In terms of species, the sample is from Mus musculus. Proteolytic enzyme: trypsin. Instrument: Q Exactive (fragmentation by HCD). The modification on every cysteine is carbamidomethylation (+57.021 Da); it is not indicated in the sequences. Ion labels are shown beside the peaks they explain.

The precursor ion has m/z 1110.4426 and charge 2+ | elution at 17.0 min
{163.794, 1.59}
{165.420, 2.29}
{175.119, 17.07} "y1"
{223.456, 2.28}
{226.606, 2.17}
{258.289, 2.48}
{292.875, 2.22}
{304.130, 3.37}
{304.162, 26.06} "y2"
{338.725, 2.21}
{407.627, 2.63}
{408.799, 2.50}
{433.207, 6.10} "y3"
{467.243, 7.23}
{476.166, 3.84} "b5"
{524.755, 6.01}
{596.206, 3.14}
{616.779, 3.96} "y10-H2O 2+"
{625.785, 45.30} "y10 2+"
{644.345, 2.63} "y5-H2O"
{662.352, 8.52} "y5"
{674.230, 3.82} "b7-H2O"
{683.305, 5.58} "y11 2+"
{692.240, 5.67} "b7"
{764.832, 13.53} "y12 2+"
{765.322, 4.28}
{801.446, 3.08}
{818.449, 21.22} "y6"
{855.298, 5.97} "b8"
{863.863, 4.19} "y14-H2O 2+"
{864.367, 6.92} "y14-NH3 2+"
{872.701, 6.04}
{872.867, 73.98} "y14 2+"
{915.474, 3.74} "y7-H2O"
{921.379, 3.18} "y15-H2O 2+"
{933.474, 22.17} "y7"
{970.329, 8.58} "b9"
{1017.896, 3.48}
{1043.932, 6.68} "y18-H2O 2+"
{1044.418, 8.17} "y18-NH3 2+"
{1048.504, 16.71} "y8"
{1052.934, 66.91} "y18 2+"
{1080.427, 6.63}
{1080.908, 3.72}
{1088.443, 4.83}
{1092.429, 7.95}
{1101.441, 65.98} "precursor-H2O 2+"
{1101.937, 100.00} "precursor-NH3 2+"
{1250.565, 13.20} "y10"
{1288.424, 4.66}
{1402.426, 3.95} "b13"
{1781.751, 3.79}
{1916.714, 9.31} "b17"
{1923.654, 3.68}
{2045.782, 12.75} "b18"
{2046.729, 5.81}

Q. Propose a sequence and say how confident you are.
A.
* DASSDSEYDSDDDRTKEER (prob. 99%)